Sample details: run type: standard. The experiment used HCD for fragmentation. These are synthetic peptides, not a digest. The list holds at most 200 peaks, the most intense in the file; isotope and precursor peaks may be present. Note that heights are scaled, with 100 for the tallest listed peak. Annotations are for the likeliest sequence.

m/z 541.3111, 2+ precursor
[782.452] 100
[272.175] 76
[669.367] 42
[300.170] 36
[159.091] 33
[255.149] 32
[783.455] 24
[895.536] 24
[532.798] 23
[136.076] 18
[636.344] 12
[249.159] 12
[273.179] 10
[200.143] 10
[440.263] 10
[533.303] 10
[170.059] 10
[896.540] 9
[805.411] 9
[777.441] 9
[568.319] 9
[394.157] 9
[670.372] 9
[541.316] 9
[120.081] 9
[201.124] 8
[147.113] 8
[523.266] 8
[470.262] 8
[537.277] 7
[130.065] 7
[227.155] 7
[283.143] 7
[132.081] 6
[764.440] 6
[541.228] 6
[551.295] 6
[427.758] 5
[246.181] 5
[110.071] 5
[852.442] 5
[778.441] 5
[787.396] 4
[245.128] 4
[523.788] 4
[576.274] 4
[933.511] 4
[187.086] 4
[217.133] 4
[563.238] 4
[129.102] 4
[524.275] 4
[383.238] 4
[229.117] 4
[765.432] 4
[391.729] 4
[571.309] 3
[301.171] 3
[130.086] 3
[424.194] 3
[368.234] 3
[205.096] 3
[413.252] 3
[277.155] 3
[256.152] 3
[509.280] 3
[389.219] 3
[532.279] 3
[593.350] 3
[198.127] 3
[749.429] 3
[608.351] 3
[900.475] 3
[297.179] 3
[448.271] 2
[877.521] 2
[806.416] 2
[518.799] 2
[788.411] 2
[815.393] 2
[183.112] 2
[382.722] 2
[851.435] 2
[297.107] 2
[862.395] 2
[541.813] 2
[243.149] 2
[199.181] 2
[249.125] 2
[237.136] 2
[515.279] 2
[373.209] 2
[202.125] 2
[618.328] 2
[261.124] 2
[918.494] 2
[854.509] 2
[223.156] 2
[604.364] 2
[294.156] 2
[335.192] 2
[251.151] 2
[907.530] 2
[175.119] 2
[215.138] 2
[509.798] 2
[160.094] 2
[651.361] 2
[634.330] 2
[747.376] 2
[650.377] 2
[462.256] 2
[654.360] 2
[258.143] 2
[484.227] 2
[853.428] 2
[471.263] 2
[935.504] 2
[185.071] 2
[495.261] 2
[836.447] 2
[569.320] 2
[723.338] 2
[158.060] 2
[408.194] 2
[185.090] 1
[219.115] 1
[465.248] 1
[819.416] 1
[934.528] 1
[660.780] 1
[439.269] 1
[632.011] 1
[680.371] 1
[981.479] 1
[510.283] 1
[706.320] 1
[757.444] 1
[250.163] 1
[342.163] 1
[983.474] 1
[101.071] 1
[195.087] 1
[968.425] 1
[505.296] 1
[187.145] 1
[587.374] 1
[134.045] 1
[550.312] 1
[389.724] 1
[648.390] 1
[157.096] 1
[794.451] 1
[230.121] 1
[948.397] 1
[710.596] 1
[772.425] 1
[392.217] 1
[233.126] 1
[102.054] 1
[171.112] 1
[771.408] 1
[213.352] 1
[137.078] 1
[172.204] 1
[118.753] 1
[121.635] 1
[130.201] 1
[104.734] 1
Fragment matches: y1 147.113 | y2 246.181 | y3 383.238 | y4 440.263 | y5 568.319 | y6 669.367 | y7 782.452 | y7 2+ 391.729 | y8 895.536 | y8 2+ 448.271 | b2 300.170 | b3 413.252 | b7 836.447 | b8 935.504 | y1-H2O 129.102 | y1-NH3 130.086 | y5-NH3 551.295 | y6-H2O 651.361 | y7-H2O 764.440 | y7-NH3 765.432 | y7-H2O 2+ 382.722 | y8-H2O 877.521 | y8-H2O 2+ 439.269 | b7-NH3 819.416 | a2 272.175 | prec-NH3 2+ 532.798 | int. LT-CO 187.145 | int. GH 195.087 | int. LT 215.138 | int. HV 237.136 | int. GHV 294.156 | int. TQGH 424.194 | imm(Q) 101.071 | imm(H) 110.071 | imm(W) 159.091 | imm(W) M+1 160.094 | a2 M+1 273.179 | b2 M+1 301.171 | prec-NH3 2+ M+1 533.303 | y5 M+1 569.320 | y6 M+1 670.372 | y7 M+1 783.455 | y8 M+1 896.540
Candidate: WLLTQGHVK
Certainty: 0.99
Explained intensity: 54%